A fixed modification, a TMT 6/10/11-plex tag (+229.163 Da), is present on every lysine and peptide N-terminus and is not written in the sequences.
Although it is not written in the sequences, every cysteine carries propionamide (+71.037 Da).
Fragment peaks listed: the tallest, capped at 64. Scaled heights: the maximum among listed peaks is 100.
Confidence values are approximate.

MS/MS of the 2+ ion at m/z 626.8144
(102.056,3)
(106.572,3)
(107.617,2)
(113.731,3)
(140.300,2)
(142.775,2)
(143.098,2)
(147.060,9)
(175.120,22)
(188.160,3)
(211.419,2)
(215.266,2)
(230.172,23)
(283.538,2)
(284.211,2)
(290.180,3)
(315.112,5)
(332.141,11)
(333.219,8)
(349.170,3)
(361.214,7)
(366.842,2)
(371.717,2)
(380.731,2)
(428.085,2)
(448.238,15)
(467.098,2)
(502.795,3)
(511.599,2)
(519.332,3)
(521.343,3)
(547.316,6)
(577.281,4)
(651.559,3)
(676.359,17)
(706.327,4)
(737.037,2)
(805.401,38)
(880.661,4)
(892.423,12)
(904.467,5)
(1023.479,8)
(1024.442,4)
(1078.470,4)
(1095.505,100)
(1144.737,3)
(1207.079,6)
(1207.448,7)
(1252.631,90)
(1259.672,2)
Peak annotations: 102.056: E immonium | 175.120: y(1) | 230.172: cleaved tag | 332.141: y(2)-17 | 333.219: a(1) | 349.170: y(2) | 361.214: b(1) | 448.238: b(2) | 547.316: b(3) | 577.281: y(4) | 676.359: b(4) | 706.327: y(5) | 805.401: b(5) | 892.423: y(7) | 904.467: b(6) | 1252.631: precursor
Candidate sequences:
1. MSVEEVCR | 99%
Mods: only the fixed ones | Calculated monoisotopic mass: 1251.6154 Da | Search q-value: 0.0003 | Species: Mus musculus | Precursor neutral mass: 1251.614 Da | Stretches of unproven order: none

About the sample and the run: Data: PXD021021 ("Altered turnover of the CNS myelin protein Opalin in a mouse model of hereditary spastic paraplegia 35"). Taxon: Mus musculus. The sample: material: brain myelin; mixed conditions: wild type and FA2H knockout at 6, 13 and 17 months. Peptides were produced with trypsin as the protease. The data come from LTQ Orbitrap Velos. Note that fragments of known charge are reported as if singly charged.